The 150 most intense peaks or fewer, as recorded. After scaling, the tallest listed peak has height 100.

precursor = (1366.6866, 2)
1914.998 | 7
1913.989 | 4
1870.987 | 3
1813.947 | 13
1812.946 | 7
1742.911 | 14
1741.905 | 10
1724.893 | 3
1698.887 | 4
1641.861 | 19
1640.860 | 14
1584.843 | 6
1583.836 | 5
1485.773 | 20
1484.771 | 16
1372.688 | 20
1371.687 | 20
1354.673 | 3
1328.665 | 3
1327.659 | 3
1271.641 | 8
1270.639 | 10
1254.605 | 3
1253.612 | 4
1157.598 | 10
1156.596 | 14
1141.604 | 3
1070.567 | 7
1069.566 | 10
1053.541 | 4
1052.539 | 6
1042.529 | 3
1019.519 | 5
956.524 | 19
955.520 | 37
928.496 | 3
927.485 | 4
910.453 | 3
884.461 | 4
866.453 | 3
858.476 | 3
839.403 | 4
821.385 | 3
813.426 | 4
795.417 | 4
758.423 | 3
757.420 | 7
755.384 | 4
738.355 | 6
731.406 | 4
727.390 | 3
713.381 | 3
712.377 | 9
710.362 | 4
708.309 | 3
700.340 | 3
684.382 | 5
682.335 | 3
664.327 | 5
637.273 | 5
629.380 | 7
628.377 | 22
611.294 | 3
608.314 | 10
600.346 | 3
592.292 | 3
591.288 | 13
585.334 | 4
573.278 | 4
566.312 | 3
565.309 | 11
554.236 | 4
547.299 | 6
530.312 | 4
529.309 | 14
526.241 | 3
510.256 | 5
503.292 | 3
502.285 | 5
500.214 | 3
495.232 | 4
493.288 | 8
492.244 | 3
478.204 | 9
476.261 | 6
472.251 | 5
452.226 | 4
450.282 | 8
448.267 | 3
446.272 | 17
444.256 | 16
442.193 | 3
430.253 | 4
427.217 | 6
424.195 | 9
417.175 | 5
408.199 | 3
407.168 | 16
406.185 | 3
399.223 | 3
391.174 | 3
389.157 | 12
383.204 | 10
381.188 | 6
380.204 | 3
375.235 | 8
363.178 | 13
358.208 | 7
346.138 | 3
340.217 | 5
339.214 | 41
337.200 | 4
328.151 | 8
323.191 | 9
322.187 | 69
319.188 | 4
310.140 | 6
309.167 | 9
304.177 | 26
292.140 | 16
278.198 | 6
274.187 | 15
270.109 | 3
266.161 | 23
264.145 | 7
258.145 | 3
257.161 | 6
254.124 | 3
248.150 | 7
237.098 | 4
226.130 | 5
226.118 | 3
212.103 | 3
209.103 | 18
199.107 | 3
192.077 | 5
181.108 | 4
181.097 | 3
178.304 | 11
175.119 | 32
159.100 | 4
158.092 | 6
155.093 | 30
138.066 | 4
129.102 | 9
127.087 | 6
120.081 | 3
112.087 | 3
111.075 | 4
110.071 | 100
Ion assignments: no assignments
Putative peptide: unknown

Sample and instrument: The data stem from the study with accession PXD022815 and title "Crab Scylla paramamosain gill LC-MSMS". Taxon: Scylla paramamosain. For digestion, trypsin was used. MS/MS on Orbitrap Fusion Lumos, fragmentation by HCD.